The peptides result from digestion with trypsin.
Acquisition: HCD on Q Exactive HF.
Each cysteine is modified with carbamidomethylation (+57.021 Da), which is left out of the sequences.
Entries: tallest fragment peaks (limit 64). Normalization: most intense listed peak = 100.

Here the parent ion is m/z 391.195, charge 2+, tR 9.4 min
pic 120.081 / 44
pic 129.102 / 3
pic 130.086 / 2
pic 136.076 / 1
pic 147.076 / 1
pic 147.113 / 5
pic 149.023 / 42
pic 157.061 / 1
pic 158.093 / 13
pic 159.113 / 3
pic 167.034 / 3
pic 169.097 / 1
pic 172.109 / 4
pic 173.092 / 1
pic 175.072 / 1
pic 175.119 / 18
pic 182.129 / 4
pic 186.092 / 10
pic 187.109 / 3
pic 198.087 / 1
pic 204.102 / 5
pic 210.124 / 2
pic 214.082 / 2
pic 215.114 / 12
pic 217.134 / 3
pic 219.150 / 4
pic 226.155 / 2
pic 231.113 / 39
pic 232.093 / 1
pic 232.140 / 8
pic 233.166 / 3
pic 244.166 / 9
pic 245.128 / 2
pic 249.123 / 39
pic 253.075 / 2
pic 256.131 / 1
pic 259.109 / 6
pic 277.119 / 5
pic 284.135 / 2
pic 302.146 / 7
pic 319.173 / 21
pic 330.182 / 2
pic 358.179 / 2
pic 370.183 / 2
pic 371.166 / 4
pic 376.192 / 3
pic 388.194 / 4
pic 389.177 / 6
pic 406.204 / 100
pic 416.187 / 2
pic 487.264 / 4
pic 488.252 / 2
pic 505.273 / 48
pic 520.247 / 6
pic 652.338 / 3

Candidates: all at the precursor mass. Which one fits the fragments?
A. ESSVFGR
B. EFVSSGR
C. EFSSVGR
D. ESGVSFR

The answer is B, EFVSSGR.

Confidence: 99%
Interpreted peaks: 120.081 Imm-F, 147.076 int. SS-CO, 157.061 int. SS-H2O, 158.093 y1-NH3, 159.113 int. VS-CO, 169.097 int. VS-H2O, 175.072 int. SS, 175.119 y1, 187.109 int. VS, 214.082 int. SSG-H2O, 215.114 y2-NH3, 232.093 int. SSG, 232.140 y2, 249.123 a2, 259.109 b2-H2O, 277.119 b2, 302.146 y3-NH3, 319.173 y3, 358.179 b3-H2O, 388.194 y4-H2O, 389.177 y4-NH3, 406.204 y4, 487.264 y5-H2O, 505.273 y5, 652.338 y6